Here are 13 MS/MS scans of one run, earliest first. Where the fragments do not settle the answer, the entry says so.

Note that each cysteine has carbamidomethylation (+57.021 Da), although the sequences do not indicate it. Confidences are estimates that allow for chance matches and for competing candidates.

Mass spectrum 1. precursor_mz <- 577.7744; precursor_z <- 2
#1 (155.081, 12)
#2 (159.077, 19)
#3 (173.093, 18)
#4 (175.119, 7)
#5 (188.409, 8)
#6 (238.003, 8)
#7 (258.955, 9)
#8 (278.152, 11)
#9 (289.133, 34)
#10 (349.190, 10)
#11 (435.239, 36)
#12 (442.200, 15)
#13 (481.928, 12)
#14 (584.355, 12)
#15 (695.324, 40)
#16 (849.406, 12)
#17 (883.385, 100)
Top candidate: TGLGMMECKK
Confidence in the match: highly likely
Alternative assignments: -
Species: Pseudomonas aeruginosa
Ions assigned:
ion	m/z
b2	159.077
int. CK	289.133
y3	435.239
y7++	442.200
y5	695.324
y7	883.385

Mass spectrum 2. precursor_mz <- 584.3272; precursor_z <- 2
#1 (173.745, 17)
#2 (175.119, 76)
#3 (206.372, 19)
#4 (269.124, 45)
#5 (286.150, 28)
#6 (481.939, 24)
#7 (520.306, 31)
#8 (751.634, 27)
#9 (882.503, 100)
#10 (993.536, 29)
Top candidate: ERPATPLLDR
Confidence in the match: about even
Alternative assignments: -
Ions assigned:
ion	m/z
y1	175.119
b2-NH3	269.124
b2	286.150
y8	882.503
b9	993.536

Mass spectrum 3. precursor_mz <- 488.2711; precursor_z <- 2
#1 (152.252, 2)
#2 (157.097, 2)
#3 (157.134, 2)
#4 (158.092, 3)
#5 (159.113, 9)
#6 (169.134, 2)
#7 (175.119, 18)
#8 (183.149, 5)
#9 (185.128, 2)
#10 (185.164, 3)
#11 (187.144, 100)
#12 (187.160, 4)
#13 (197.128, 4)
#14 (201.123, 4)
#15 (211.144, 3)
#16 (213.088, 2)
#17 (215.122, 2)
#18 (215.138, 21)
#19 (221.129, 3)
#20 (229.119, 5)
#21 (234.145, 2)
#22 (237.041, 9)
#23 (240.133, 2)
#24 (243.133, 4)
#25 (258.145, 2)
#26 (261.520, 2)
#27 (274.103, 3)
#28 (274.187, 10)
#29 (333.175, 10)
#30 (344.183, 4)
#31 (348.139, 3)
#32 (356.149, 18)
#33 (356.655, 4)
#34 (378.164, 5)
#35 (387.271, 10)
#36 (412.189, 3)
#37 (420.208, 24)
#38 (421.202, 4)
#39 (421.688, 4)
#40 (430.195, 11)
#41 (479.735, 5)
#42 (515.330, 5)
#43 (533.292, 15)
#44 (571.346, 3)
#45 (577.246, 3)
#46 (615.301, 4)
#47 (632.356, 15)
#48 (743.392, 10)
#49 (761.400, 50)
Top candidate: TLEVLSGEK
Confidence in the match: almost certain
Alternative assignments: -
Species: Pseudomonas aeruginosa
Ions assigned:
ion	m/z
a2	187.144
b2-H2O	197.128
int. LS	201.123
b2	215.138
int. EV	229.119
int. LE	243.133
y2-H2O	258.145
int. SGE	274.103
y3	333.175
b3	344.183
y4	420.208
y5	533.292
y6	632.356
y7-H2O	743.392
y7	761.400

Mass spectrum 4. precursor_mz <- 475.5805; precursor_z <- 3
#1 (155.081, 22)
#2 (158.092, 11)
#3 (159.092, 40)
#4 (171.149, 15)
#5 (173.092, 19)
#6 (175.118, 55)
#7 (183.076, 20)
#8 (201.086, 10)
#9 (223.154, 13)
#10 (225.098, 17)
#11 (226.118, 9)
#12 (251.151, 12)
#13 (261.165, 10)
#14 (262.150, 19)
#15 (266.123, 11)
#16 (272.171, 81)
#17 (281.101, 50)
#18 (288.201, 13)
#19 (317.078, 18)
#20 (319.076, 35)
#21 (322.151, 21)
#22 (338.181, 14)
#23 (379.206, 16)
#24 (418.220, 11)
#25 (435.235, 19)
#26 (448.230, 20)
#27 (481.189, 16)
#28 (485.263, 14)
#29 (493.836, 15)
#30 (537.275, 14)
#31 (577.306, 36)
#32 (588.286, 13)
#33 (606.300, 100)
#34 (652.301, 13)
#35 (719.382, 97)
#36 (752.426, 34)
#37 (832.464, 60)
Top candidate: EAAPSHLLGTWSR
Confidence in the match: almost certain
Alternative assignments: -
Species: Pseudomonas aeruginosa
Ions assigned:
ion	m/z
y1-NH3	158.092
immonium W	159.092
a2	173.092
y1	175.118
b2-H2O	183.076
b2	201.086
int. HL-CO	223.154
int. SH	225.098
int. HL	251.151
y2	262.150
int. PSH	322.151
int. SHL	338.181
int. PSHL	435.235
y3	448.230
y8++	485.263
y10++	577.306
y5-H2O	588.286
y5	606.300
y6	719.382
y7	832.464

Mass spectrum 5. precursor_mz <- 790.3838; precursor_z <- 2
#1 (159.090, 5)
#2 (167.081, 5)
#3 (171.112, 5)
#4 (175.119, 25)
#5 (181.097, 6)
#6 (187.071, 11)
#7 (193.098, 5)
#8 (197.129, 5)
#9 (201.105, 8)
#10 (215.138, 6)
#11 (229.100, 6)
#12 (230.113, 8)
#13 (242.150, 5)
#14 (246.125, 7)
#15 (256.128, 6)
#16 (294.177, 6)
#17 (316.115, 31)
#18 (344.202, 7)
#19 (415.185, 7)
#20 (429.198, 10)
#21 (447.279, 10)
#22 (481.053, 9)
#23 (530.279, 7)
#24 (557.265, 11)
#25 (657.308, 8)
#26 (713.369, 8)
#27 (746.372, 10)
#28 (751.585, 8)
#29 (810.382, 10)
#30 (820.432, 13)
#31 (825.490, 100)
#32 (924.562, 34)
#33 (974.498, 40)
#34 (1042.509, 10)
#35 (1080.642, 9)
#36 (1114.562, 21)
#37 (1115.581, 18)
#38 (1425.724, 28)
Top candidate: ADELIDISSGAVSM[Oxidation]R
Confidence in the match: highly likely
Alternative assignments: -
Species: Pseudomonas aeruginosa
Ions assigned:
ion	m/z
y1	175.119
b2	187.071
b3	316.115
b4	429.198
b6	657.308
y8	810.382

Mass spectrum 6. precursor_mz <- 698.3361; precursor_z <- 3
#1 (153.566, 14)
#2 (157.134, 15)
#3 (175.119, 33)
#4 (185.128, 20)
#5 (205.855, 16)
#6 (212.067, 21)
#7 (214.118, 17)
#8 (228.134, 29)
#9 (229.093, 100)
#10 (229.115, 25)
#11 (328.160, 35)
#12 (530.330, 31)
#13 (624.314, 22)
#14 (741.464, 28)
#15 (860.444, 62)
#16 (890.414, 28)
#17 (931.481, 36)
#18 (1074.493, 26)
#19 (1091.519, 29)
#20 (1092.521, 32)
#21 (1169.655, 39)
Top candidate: NNVEGVEFICANTDAQALK
Confidence in the match: highly likely
Alternative assignments: -
Species: Pseudomonas aeruginosa
Ions assigned:
ion	m/z
int. AL-CO	157.134
int. AL	185.128
b2-NH3	212.067
int. NV	214.118
b2	229.093
b3	328.160
y5	530.330
y8	860.444
y9	931.481
y10-NH3	1074.493
y10	1091.519
y10 13C	1092.521

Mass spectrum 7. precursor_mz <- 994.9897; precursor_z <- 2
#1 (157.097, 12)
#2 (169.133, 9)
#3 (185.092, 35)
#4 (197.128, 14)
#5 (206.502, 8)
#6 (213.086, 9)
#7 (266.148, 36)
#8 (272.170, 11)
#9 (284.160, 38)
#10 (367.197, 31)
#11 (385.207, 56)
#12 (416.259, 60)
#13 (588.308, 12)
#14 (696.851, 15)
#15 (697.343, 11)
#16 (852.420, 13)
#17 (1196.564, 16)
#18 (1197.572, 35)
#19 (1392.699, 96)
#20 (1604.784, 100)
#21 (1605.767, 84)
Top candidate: SPVTPDPVACLTYGDGLAR
Confidence in the match: highly likely
Alternative assignments: -
Species: Pseudomonas aeruginosa
Ions assigned:
ion	m/z
a2	157.097
int. PV-CO	169.133
b2	185.092
int. PV	197.128
int. PD	213.086
b3-H2O	266.148
b3	284.160
b4-H2O	367.197
b4	385.207
y4	416.259
y6	588.308
y13++	696.851
y8	852.420
y11	1196.564
y13	1392.699
y15	1604.784

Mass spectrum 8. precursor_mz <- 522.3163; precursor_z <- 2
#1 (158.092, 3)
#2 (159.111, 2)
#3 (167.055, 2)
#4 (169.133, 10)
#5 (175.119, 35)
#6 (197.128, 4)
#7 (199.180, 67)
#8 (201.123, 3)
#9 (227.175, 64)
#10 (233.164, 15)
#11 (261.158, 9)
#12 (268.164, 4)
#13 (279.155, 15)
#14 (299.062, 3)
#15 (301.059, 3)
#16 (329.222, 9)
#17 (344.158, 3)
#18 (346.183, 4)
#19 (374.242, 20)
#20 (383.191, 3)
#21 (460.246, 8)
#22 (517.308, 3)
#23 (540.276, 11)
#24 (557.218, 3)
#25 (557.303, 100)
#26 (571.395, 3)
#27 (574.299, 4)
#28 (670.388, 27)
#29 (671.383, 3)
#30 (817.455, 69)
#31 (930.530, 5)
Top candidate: LLFLPVADR
Confidence in the match: almost certain
Alternative assignments: -
Species: Pseudomonas aeruginosa
Ions assigned:
ion	m/z
y1-NH3	158.092
int. PV-CO	169.133
y1	175.119
int. PV	197.128
a2	199.180
b2	227.175
int. LF-CO	233.164
int. LF	261.158
int. PVA	268.164
y5++	279.155
y3-NH3	344.158
b3	374.242
int. PVAD	383.191
y4	460.246
y5-NH3	540.276
y5	557.303
y6	670.388
y7	817.455
y8	930.530

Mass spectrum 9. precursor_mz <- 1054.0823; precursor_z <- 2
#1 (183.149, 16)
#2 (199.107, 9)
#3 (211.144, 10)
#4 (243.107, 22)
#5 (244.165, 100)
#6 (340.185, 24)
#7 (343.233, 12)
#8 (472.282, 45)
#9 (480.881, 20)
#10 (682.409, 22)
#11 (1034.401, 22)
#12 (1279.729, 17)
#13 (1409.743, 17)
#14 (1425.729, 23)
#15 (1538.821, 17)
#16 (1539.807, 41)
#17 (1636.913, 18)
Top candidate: VKNQVMEGLLQANPIEVPK
Confidence in the match: highly likely
Alternative assignments: -
Species: Pseudomonas aeruginosa
Ions assigned:
ion	m/z
b2-NH3	211.144
int. NQ	243.107
y2	244.165
int. PIE	340.185
y3	343.233
y4	472.282
y6	682.409
b13	1425.729
y14	1538.821

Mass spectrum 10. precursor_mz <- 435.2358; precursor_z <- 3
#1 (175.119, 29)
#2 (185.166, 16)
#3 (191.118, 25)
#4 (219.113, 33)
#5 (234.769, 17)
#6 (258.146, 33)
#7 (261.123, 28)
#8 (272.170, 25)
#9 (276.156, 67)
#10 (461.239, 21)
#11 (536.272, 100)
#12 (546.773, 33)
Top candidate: AFELPPLPYEK
Confidence in the match: highly likely
Alternative assignments: -
Species: Pseudomonas aeruginosa
Ions assigned:
ion	m/z
a2	191.118
b2	219.113
y2-H2O	258.146
int. PY	261.123
y2	276.156
b4	461.239
y4	536.272

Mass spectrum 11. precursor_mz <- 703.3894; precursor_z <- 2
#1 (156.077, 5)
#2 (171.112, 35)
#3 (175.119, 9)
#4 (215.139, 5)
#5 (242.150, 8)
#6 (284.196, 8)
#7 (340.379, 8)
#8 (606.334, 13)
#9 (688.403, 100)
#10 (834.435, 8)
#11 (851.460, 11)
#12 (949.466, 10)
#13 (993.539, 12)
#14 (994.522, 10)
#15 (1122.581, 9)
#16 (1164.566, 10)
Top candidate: IGIEAAYPPFSLK
Confidence in the match: highly likely
Alternative assignments: -
Species: Pseudomonas aeruginosa
Ions assigned:
ion	m/z
b2	171.112
b3	284.196
y6	688.403
y7-NH3	834.435
y7	851.460
y9	993.539
y10	1122.581

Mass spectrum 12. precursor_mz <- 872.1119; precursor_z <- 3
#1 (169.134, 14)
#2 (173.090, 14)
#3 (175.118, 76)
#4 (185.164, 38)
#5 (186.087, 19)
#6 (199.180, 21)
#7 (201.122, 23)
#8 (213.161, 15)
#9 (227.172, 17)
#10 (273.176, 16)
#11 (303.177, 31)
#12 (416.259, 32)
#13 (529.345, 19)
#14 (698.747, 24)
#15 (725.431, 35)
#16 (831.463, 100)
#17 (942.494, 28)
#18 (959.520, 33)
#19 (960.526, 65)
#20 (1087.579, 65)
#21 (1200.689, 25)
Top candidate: NANDGISLAQTAEGALQQSTNILQR with an M+1 precursor
Confidence in the match: highly likely
Alternative assignments: -
Ions assigned:
ion	m/z
int. TA	173.090
y1	175.118
b2	186.087
int. IL-CO	199.180
int. IS	201.122
int. IL	227.172
y2	303.177
y3	416.259
y4	529.345
y7	831.463
y8-NH3	942.494
y8	959.520
y8 13C	960.526
y9	1087.579

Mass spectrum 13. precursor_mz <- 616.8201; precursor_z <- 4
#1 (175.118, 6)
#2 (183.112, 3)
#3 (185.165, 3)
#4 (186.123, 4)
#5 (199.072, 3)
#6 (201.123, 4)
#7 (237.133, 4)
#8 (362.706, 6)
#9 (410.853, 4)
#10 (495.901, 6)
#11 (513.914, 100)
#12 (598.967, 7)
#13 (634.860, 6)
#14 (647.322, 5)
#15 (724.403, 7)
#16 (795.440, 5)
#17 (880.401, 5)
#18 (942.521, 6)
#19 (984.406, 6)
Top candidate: HVNTNSDSEVLLNVFAHELAVR
Confidence in the match: highly likely
Alternative assignments: -
Species: Pseudomonas aeruginosa
Ions assigned:
ion	m/z
y1	175.118
b2	237.133
y6++	362.706
y11++	634.860
y6	724.403
y7	795.440
y8	942.521
b9	984.406

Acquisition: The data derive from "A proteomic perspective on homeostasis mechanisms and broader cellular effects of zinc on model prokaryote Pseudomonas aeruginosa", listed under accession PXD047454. Organism: Pseudomonas aeruginosa PAO1. Proteomic study of how zinc availability affects Pseudomonas aeruginosa, comparing cultures grown in M9 minimal medium with or without 14.2 µM added Zn2+. Strain MPAO1 and a cntM knockout unable to make the zinc-complexing metabolite pseudopaline were used, with biological triplicates analysed by both DDA and DIA. Conditions of this sample: material: cells; medium: M9 minimal medium; time: 16 h (mid-log phase). The digesting enzyme was trypsin. Run on Q Exactive.